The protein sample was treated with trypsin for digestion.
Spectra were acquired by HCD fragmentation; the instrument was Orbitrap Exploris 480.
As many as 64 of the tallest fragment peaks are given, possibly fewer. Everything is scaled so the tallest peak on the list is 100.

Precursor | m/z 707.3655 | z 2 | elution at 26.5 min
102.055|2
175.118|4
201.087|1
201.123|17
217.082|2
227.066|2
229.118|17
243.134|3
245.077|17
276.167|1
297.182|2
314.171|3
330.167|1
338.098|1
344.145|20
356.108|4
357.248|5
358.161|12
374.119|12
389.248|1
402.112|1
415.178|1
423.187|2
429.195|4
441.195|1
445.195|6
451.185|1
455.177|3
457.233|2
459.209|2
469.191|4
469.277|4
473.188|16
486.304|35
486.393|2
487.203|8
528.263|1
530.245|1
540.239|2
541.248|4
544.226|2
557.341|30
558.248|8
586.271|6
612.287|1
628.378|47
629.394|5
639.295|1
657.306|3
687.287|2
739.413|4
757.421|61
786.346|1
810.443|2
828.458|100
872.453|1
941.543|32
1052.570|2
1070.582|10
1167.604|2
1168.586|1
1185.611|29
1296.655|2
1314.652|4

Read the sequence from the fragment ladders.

Precursor at m/z 707.3655 and 2+, hence neutral mass 1412.716 Da.

From a start of water plus a proton (19.018), the y ions read from the C-terminal end:
y1 175.118: +156.100 = R
y2 276.167: +101.049 = T
y3 389.248: +113.081 = L/I
y4 486.304: +97.056 = P
y5 557.341: +71.037 = A
y6 628.378: +71.037 = A
y7 757.421: +129.043 = E
y8 828.458: +71.037 = A
y9 941.543: +113.085 = L/I
y10 1070.582: +129.039 = E
y11 1185.611: +115.029 = D
y12 1314.652: +129.041 = E
Gap between the last y ion and the whole peptide (MH+): 99.07 = V

The b ladder begins at 1.007 (a proton) and is read from the N-terminus:
b2 229.118: +228.111 = a gap consistent with D + L/I, or E + V, or M + P
b3 344.145: +115.027 = D
b4 473.188: +129.043 = E
b5 586.271: +113.083 = L/I
b6 657.306: +71.035 = A
b7 786.346: +129.040 = E

The peptide matched here is VEDELAEAAPLTR; its mass is calculated as 1412.715 Da. Note that the steps do not separate L from I.

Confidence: high
Assigned peaks: y8 (828.458) | y7 (757.421) | y6 (628.378) | y4 (486.304) | y9 (941.543) | y5 (557.341) | y11 (1185.611) | b3 (344.145) | b2 (229.118) | a2 (201.123) | internal-ED (245.077) | b4 (473.188) | internal-EDE (374.119) | internal-DEL (358.161) | y10 (1070.582) | internal-EDEL (487.203) | a4 (445.195) | b5 (586.271) | y4-NH3 (469.277) | internal-EDE-H2O (356.108) | y1 (175.118) | internal-DELA (429.195) | y12 (1314.652) | y7-H2O (739.413) | b6 (657.306) | internal-EL (243.134) | b4-H2O (455.177) | internal-ELA (314.171) | y11-H2O (1167.604) | internal-ED-H2O (227.066) | y8-H2O (810.443) | internal-ED-CO (217.082) | imm(E) (102.055) | y10-H2O (1052.570) | y2 (276.167) | b6-H2O (639.295) | internal-AE (201.087) | y3 (389.248) | b7 (786.346) | y11-NH3 (1168.586)